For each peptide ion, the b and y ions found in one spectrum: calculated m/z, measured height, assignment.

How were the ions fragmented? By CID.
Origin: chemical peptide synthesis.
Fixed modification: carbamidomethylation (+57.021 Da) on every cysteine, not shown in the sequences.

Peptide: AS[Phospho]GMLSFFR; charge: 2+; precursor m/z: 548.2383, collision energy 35
175.119 <67> (y1)
239.043 <44> (b2)
296.064 <56> (b3)
322.187 <256> (y2)
335.190 <44> (y5²⁺)
400.710 <22> (y6²⁺)
427.105 <233> (b4)
429.221 <33> (y7²⁺)
469.256 <467> (y3)
512.720 <211> (y8²⁺)
540.189 <67> (b5)
556.288 <1000> (y4)
627.221 <44> (b6)
669.372 <811> (y5)
774.289 <22> (b7)
800.412 <44> (y6)
857.434 <133> (y7)
921.358 <22> (b8)

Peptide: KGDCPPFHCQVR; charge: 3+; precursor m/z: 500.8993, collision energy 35
175.119 <40> (y1)
201.627 <20> (y3²⁺)
274.187 <10> (y2)
281.642 <20> (y4²⁺)
301.151 <60> (b3)
328.147 <10> (b6²⁺)
350.171 <120> (y5²⁺)
401.681 <20> (b7²⁺)
402.246 <40> (y3)
461.181 <110> (b4)
470.211 <110> (b8²⁺)
472.232 <70> (y7²⁺)
520.758 <260> (y8²⁺)
550.226 <10> (b9²⁺)
558.234 <30> (b5)
562.277 <210> (y4)
600.774 <290> (y9²⁺)
614.255 <30> (b10²⁺)
655.287 <30> (b6)
658.287 <90> (y10²⁺)
663.790 <40> (b11²⁺)
686.798 <1000> (y11²⁺)
699.336 <100> (y5)
802.355 <60> (b7)
846.404 <20> (y6)
943.457 <20> (y7)
1040.509 <20> (y8)

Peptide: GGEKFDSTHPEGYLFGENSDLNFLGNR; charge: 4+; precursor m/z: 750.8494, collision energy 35
289.162 <40> (y2)
346.183 <370> (y3)
361.161 <10> (b7²⁺)
417.235 <10> (y7²⁺)
459.267 <330> (y4)
518.265 <20> (y9²⁺)
519.256 <10> (b5)
575.286 <60> (y10²⁺)
606.336 <280> (y5)
617.944 <70> (b17³⁺)
634.283 <10> (b6)
655.959 <40> (b18³⁺)
668.318 <30> (y12²⁺)
684.969 <380> (b19³⁺)
703.305 <130> (b13²⁺)
720.379 <380> (y6)
721.315 <170> (b7)
723.312 <150> (b20³⁺)
759.847 <270> (b14²⁺)
761.006 <150> (b21³⁺)
789.705 <20> (y21³⁺)
799.021 <170> (b22³⁺)
833.463 <770> (y7)
848.043 <1000> (b23³⁺)
861.892 <80> (b16²⁺)
877.070 <80> (y23³⁺)
879.926 <240> (y15²⁺)
885.738 <350> (b24³⁺)
904.745 <160> (b25³⁺)
926.413 <440> (b17²⁺)
942.760 <120> (b26³⁺)
948.490 <120> (y8)
959.422 <20> (b9)
983.434 <190> (b18²⁺)
1026.950 <60> (b19²⁺)
1035.522 <70> (y9)
1084.464 <370> (b20²⁺)
1141.006 <70> (b21²⁺)
1149.565 <30> (y10)
1198.027 <60> (b22²⁺)
1271.562 <60> (b23²⁺)

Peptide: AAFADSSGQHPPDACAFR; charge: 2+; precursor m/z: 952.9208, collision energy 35
553.255 <20> (y4)
624.292 <260> (y5)
671.802 <20> (y12²⁺)
715.318 <200> (y13²⁺)
739.319 <30> (y6)
772.831 <20> (y14²⁺)
808.350 <20> (y15²⁺)
835.358 <40> (b9)
836.372 <80> (y7)
881.884 <50> (y16²⁺)
917.402 <10> (y17²⁺)
933.425 <1000> (y8)
972.417 <380> (b10)
1069.470 <30> (b11)
1070.484 <170> (y9)
1255.564 <40> (y11)
1281.549 <210> (b13)
1342.596 <20> (y12)
1352.587 <20> (b14)
1429.628 <20> (y13)
1544.655 <10> (y14)
1730.723 <20> (b17)

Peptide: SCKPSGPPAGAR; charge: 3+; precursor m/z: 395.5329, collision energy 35
175.119 <50> (y1)
236.137 <60> (y5²⁺)
246.156 <30> (y2)
248.070 <130> (b2)
280.628 <20> (b5²⁺)
284.664 <310> (y6²⁺)
303.178 <140> (y3)
309.139 <30> (b6²⁺)
313.174 <70> (y7²⁺)
356.690 <80> (y8²⁺)
357.666 <740> (b7²⁺)
374.215 <230> (y4)
376.165 <100> (b3)
405.217 <70> (y9²⁺)
406.192 <90> (b8²⁺)
441.711 <140> (b9²⁺)
469.264 <570> (y10²⁺)
470.221 <130> (b10²⁺)
471.267 <1000> (y5)
473.218 <110> (b4)
505.740 <30> (b11²⁺)
549.280 <70> (y11²⁺)
560.250 <10> (b5)
568.320 <50> (y6)
617.271 <190> (b6)
714.324 <10> (b7)